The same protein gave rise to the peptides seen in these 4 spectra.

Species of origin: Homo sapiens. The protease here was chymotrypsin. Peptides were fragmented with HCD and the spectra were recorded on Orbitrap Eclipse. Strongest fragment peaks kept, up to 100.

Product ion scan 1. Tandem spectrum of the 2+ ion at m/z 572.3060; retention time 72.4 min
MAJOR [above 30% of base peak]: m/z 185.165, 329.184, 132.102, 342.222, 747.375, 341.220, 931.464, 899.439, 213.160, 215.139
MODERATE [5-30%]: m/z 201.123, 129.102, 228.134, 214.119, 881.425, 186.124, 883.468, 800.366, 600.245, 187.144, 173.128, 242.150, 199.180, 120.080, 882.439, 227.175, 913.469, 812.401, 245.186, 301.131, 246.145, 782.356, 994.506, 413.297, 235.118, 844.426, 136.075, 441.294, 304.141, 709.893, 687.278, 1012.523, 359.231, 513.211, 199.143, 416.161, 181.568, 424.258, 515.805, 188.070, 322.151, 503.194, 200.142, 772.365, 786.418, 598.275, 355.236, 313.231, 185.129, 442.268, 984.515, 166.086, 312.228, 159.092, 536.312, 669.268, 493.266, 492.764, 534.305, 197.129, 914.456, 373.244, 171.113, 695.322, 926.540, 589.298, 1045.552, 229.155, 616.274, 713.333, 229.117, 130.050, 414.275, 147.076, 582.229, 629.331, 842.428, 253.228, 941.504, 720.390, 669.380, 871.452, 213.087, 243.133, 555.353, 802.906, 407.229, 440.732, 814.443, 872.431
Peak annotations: {"132.102": "y1", "136.075": "immonium Y", "185.165": "a2", "213.160": "b2", "227.175": "y2-H2O", "245.186": "y2", "416.161": "HYD internal", "503.194": "HYDS internal", "513.211": "PHYD internal", "534.305": "b5", "600.245": "PHYDS internal", "713.333": "PHYDSL internal", "747.375": "y6", "812.401": "b7", "844.426": "y7", "881.425": "b8-H2O", "899.439": "b8", "931.464": "y8", "994.506": "b9-H2O", "1012.523": "b9"}
Peptide matches: {"VISPHYDSLL": "high"}

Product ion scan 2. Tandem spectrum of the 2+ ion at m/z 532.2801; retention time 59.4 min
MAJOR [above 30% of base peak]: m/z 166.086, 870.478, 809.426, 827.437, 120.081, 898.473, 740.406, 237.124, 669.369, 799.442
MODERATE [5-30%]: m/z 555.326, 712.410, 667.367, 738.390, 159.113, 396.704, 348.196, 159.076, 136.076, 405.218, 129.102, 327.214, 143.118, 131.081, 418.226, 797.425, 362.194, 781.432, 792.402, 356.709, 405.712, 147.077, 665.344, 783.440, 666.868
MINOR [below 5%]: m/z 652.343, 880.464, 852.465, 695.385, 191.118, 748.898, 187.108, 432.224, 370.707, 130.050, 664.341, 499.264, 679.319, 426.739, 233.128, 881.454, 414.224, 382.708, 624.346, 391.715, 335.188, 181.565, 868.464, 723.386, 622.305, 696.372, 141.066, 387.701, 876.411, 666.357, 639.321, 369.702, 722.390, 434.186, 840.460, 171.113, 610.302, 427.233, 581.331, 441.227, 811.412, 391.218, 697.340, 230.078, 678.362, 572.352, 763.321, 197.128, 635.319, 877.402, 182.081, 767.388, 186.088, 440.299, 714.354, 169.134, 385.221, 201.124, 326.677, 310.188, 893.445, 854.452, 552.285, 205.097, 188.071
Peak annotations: {"120.081": "immonium F", "131.081": "AS-CO internal", "141.066": "AS-H2O internal", "143.118": "a2", "159.076": "AS internal", "166.086": "y1", "171.113": "b2", "186.088": "NA internal", "230.078": "DN internal", "237.124": "y2", "310.188": "b3-NH3", "326.677": "b6-NH3(2+)", "327.214": "b3", "335.188": "b6(2+)", "362.194": "b7-NH3(2+)", "370.707": "b7(2+)", "385.221": "RLD internal", "405.218": "b8-H2O(2+)", "405.712": "b8-NH3(2+)", "414.224": "b8(2+)", "440.299": "b4", "441.227": "b9-NH3(2+)", "499.264": "RLDN internal", "555.326": "b5", "652.343": "b6-NH3", "669.369": "b6", "712.410": "a7", "722.390": "b7-H2O", "723.386": "b7-NH3", "740.406": "b7", "799.442": "a8", "809.426": "b8-H2O", "827.437": "b8", "870.478": "a9", "880.464": "b9-H2O", "881.454": "b9-NH3", "893.445": "y8", "898.473": "b9"}
Peptide matches: {"GIRLDNASAF": "high"}

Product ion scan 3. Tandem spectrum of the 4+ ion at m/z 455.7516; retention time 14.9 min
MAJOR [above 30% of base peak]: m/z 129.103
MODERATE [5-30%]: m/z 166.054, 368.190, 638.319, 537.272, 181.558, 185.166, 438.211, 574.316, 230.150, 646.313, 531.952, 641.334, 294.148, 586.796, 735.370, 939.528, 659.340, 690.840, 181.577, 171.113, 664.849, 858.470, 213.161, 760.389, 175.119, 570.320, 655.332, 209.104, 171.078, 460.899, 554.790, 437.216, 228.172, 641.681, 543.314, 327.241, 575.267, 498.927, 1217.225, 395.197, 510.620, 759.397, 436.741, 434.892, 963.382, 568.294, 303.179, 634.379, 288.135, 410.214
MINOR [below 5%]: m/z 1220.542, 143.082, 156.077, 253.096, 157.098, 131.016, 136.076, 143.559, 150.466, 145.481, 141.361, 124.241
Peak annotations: {"166.054": "y1", "228.172": "b2", "230.150": "y2-CH4SO", "294.148": "y2", "327.241": "b3", "368.190": "y7(2+)", "395.197": "y3", "437.216": "y12(3+)", "438.211": "HGKD internal", "460.899": "y13(3+)", "537.272": "y5", "543.314": "b10(2+)", "554.790": "y11-CH4SO(2+)", "574.316": "y16(3+)", "586.796": "y11(2+)", "638.319": "y6", "646.313": "y12-H2O(2+)", "655.332": "y12(2+)", "690.840": "y13(2+)", "735.370": "y7"}
Peptide matches: {"VKVIAHGKDHPTAATKM[Oxidation]": "high"}

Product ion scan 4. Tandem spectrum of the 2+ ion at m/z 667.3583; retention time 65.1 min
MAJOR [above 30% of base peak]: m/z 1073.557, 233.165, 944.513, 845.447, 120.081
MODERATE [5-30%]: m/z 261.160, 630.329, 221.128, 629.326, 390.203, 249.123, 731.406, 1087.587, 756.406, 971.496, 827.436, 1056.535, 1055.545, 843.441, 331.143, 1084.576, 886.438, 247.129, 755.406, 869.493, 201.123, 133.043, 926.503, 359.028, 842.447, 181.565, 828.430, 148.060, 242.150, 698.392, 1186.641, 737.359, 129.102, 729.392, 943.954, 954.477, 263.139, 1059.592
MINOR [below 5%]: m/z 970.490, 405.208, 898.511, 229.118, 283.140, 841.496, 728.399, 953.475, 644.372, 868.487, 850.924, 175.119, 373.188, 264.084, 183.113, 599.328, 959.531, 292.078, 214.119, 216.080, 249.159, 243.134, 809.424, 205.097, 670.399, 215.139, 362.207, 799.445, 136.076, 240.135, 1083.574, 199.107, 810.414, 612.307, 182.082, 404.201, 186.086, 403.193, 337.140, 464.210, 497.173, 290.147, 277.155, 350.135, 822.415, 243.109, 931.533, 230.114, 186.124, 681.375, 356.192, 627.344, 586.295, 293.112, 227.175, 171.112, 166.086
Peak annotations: {"120.081": "immonium F", "148.060": "y1", "186.124": "VN-CO internal", "214.119": "VN internal", "215.139": "IE-CO internal", "229.118": "y2-H2O", "233.165": "a2", "242.150": "LQ internal", "243.134": "IE internal", "247.129": "y2", "261.160": "b2", "362.207": "a3", "390.203": "b3", "627.344": "y5-NH3", "644.372": "y5", "731.406": "y6", "827.436": "y7-H2O", "828.430": "b7-H2O", "845.447": "y7", "926.503": "y8-H2O", "931.533": "a8", "944.513": "y8", "959.531": "b8", "1055.545": "y9-H2O", "1056.535": "y9-NH3", "1059.592": "a9", "1073.557": "y9", "1087.587": "b9"}
Peptide matches: {"FIEVNSRLQVE": "high"}

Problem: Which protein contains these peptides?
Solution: Pyruvate carboxylase, mitochondrial (PC, P11498).

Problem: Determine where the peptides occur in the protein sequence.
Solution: FIEVNSRLQVE (322-332), GIRLDNASAF (404-413), VISPHYDSLL (417-426), VKVIAHGKDHPTAATKM (427-443).

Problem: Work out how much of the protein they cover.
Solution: 48 out of 1178 residues (4%).